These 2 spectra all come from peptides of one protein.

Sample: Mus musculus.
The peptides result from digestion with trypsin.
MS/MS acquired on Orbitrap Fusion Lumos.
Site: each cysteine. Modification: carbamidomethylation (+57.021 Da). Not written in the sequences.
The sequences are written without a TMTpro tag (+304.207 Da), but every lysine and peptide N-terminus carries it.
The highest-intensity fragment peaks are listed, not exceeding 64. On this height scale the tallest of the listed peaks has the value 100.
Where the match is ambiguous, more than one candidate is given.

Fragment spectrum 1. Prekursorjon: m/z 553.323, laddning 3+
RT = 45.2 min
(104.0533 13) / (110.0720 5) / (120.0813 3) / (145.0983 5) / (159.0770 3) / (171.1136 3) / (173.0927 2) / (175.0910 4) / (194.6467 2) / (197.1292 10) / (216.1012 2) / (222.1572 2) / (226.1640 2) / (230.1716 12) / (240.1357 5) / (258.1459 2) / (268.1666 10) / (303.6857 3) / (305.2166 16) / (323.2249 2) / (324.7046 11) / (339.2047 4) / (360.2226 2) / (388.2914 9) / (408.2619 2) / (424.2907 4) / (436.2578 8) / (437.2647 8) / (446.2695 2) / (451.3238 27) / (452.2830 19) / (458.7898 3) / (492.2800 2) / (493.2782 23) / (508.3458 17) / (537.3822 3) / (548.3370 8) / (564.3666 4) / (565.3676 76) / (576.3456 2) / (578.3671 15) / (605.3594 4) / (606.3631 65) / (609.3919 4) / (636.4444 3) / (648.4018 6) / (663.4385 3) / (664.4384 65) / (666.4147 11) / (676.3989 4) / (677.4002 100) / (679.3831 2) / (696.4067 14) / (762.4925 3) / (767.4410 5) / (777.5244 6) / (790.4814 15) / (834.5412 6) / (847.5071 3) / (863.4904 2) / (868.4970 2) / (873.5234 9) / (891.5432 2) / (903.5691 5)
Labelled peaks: 451.3238 y1 +K, 226.1640 y1^2+, 565.3676 y2 +N, 696.4067 y3 +M, 767.4410 y4 +A, 868.4970 y5 +T, 436.2578 b1 +M, 493.2782 b2 +G, 606.3631 b3 +L, 677.4002 b4 +A, 790.4814 b5 +L, 891.5432 b6 +T, 548.3370 y2-NH3, 679.3831 y3-NH3, 873.5234 b6-H2O, 408.2619 a1, 578.3671 a3, 762.4925 a5, 145.0983 internal TA-CO, 171.1136 internal GL, 173.0927 internal TA, 104.0533 imm. M, 305.2166 intact tag
Proposed peptide: MGLALTAMNK
Match confidence: good
Alternatives: none

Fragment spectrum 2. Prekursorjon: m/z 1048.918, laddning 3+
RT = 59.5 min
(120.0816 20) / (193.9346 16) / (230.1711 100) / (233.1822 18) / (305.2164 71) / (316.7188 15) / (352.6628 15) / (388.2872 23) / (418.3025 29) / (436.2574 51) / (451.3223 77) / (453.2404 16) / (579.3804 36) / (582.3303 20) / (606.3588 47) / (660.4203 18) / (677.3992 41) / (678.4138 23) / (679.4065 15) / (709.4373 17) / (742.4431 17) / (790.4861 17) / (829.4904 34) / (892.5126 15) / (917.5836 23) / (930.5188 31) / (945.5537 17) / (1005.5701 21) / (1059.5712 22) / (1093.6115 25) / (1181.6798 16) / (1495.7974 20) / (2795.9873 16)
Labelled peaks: 451.3223 y1 +K, 579.3804 y2 +Q, 742.4431 y3 +Y, 930.5188 y5 +TS, 436.2574 b1 +M, 606.3588 b3 +GL, 677.3992 b4 +A, 790.4861 b5 +L, 1093.6115 b8 +TAM, 120.0816 imm. F, 305.2164 intact tag
Proposed peptide: MGLALTAMNKFEEAVTSYQK
Match confidence: firm
Alternatives: none

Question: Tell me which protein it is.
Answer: Small glutamine-rich tetratricopeptide repeat-containing protein beta (Sgtb, Q8VD33).

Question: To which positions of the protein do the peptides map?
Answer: MGLALTAMNK (159-168), MGLALTAMNKFEEAVTSYQK (159-178).

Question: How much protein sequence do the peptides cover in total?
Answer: That is 20 of 304 residues, so 7%.